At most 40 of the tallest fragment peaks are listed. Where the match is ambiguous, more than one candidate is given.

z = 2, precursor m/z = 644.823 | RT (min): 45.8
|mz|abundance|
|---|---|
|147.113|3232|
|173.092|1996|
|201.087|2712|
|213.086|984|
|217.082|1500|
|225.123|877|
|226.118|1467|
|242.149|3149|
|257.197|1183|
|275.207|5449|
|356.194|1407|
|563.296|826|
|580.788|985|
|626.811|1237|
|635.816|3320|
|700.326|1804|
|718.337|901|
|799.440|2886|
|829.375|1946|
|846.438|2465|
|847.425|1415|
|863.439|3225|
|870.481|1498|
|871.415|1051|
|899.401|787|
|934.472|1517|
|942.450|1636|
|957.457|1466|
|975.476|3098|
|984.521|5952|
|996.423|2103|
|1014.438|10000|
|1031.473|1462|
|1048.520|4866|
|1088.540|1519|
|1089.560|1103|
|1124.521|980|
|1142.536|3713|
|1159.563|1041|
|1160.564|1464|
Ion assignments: 1014.44 (b(9)), 275.21 (y(2)), 1142.54 (b(10)), 635.82 (precursor-H2O++), 147.11 (y(1)), 975.48 (y(8)), 201.09 (b(2)), 996.42 (b(9)-H2O), 173.09 (a(2)), 957.46 (y(8)-H2O), 257.20 (y(2)-H2O), 1124.52 (b(10)-H2O)
Match: EAIEGTYIDKK + a sodium ion in place of a proton (+21.982 Da) (site open) [90%]

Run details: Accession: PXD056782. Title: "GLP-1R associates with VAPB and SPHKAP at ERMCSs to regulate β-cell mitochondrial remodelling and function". The sample under study is from Rattus norvegicus. Sample details: material: beta cell line (insulinoma cells); extract: anti-FLAG co-immunoprecipitate, on-bead tryptic digest. Proteins were subjected to digestion with trypsin. Run on Q Exactive, fragmented with HCD.